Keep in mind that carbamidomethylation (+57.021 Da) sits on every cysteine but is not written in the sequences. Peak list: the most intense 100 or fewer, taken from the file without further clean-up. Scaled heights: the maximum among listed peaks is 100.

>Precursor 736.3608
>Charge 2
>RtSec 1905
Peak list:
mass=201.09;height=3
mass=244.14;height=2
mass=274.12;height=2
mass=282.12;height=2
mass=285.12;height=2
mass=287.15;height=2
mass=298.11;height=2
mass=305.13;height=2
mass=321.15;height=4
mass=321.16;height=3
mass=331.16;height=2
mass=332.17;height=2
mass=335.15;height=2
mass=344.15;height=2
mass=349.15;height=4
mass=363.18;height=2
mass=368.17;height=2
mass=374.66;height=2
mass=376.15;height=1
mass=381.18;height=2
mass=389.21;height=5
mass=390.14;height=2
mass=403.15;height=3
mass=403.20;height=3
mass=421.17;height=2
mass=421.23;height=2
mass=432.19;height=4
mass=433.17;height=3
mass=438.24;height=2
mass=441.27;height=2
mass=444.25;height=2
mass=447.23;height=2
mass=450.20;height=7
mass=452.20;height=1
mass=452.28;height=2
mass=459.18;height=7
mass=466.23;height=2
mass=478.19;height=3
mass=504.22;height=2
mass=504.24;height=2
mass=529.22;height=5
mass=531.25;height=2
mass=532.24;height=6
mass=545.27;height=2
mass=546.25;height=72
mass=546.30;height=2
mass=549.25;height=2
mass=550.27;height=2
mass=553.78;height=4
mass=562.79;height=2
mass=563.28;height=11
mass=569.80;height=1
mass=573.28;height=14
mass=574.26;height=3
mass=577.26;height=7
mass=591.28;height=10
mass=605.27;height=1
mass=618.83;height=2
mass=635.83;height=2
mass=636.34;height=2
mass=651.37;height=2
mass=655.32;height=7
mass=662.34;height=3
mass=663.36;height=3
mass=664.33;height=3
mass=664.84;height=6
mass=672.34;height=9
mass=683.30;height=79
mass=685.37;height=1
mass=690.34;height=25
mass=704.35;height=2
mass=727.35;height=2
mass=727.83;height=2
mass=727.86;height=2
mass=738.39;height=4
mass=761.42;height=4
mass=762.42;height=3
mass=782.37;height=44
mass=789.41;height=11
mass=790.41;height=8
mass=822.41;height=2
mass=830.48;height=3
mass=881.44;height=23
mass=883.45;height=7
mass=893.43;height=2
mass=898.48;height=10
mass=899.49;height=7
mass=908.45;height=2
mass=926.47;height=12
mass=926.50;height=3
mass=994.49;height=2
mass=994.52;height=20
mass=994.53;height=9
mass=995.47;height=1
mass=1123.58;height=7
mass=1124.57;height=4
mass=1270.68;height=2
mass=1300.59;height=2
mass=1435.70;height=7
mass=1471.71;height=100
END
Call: GSGFELVVHPCNR
Est. probability: 0.99
Close rivals: nothing close
Theoretical neutral mass: 1470.7038 Da; Precursor mass error: +2.2 ppm; Bond coverage: 8 of 12; From protein: LacI-family transcriptional regulator (CCNA_01556, A0A0H3C7Q7)
Assigned peaks: 546.25 y4; 683.30 y5; 782.37 y6; 881.44 y7; 994.52 y8; 1123.58 y9; 635.83 y10++; 664.33 y11++; 349.15 b4; 478.19 b5; 591.28 b6; 690.34 b7; 789.41 b8; 926.47 b9; 529.22 y4-NH3; 553.78 y9-NH3++; 655.32 y11-H2O++; 573.28 b6-H2O; 672.34 b7-H2O; 908.45 b9-H2O; 450.20 a5; 563.28 a6; 761.42 a8; 898.48 a9; 727.35 parent-H2O++; 727.83 parent-NH3++; 1471.71 parent; 421.17 internal SGFE; 441.27 internal ELVV; 636.34 y10++ 13C; 727.86 parent-H2O++ 13C; 790.41 b8 13C; 899.49 a9 13C

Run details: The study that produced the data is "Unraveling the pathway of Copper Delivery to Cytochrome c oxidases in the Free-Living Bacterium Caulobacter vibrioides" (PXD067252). The analysed material came from Caulobacter vibrioides NA1000. Experimental condition: strain: NA1000; material: whole cells. enzyme=trypsin. Which instrument? timsTOF Pro.